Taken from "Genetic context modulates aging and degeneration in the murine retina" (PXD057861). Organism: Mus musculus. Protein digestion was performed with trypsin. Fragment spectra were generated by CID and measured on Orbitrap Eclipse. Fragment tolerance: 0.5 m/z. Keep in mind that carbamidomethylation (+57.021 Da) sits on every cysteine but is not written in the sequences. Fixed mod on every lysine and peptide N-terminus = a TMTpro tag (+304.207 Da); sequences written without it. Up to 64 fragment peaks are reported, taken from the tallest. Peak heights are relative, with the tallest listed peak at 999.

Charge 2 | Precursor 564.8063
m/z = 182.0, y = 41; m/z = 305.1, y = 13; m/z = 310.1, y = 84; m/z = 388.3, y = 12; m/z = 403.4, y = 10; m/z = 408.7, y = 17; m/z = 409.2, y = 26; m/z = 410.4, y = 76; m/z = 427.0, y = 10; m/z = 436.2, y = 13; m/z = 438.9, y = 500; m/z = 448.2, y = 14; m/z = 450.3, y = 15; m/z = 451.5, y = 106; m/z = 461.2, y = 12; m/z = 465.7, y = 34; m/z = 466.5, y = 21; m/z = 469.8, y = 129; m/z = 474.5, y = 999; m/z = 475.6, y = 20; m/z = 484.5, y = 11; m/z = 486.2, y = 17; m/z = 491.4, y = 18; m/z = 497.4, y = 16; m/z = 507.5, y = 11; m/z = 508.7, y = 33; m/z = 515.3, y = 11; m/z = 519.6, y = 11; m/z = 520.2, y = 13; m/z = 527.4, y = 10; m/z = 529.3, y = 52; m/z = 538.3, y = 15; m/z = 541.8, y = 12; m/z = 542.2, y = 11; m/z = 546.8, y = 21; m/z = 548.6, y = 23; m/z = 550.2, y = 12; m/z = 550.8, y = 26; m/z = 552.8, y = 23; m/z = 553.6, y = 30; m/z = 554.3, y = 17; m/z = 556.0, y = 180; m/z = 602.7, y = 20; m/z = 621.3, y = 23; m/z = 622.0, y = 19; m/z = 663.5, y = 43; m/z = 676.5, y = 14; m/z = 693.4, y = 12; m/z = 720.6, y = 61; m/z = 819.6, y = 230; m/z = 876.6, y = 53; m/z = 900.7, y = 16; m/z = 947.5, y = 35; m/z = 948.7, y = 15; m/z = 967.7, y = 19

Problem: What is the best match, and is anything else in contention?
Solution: MNLGVGAY
How sure: 0.99

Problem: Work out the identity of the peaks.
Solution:
182.0 y1
310.1 y3
409.2 y4
663.5 b3
720.6 b4
819.6 b5
876.6 b6
947.5 b7
556.0 parent-H2O(2+)